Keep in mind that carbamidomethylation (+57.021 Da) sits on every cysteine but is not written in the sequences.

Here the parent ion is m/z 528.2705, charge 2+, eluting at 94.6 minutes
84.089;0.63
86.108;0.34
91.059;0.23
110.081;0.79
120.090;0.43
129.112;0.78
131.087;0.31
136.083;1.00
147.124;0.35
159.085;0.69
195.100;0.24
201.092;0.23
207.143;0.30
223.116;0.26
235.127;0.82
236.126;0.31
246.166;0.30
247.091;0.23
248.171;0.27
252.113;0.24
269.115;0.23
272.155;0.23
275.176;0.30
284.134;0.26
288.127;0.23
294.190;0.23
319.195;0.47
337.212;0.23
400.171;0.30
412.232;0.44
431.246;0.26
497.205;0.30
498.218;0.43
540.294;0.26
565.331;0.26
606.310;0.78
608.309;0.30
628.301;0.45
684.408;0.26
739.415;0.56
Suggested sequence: GGAMDLVHGAK
Certainty: low, 45%
Neutral mass: 1054.526 Da
Labelled peaks: {"y7": 739.415, "y4": 412.232, "y3": 275.176}

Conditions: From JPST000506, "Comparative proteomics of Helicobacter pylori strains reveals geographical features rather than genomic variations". Proteolysis was carried out with trypsin.